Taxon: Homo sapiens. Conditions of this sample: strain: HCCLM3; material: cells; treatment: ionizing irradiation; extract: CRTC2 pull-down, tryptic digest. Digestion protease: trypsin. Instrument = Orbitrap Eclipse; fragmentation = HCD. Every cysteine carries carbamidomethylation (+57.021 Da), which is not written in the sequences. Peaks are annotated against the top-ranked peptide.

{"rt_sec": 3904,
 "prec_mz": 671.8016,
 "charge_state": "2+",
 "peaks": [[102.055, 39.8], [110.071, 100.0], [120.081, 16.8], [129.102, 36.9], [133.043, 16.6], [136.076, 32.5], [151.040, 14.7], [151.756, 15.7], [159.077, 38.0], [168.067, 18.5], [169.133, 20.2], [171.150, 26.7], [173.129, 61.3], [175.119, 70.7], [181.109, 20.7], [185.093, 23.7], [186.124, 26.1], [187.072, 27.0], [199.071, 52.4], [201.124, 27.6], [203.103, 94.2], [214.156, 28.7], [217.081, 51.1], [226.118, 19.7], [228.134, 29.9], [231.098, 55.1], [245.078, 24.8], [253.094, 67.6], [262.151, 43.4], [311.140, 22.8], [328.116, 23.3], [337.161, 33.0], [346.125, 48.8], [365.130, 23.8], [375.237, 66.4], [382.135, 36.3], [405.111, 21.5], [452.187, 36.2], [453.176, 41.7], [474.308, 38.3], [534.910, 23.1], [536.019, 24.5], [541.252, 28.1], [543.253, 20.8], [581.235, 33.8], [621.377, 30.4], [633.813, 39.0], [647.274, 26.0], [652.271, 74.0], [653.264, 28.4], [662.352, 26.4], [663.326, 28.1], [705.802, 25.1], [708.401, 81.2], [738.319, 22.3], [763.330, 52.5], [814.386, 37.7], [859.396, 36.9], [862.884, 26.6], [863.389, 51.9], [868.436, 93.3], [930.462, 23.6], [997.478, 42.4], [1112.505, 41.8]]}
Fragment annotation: 175.119 [y1+ +R], 375.237 [y3+ +SL], 474.308 [y4+ +V], 621.377 [y5+ +F], 708.401 [y6+ +S], 868.436 [y7+ +C], 997.478 [y8+ +E], 1112.505 [y9+ +D], 231.098 [b2+ +TE], 346.125 [b3+ +D], 328.116 [b3-H2O+], 203.103 [a2+], 405.111 [int(DEC)], 102.055 [imm E], 120.081 [imm F], 133.043 [imm C(cam)]
Candidate sequences:
1) TEDECSFVSLR	0.99
Modifications: only the fixed ones
Formula: C55H87N15O22S
Intensity explained: 32%
Backbone bonds with an ion: 8 of 10
Protein: E3 ubiquitin-protein ligase RNF213 (RNF213, Q63HN8)
Taxon: Homo sapiens
Neutral mass: 1341.589 Da
Residues whose order the peaks leave open: T1-E2, S9-L10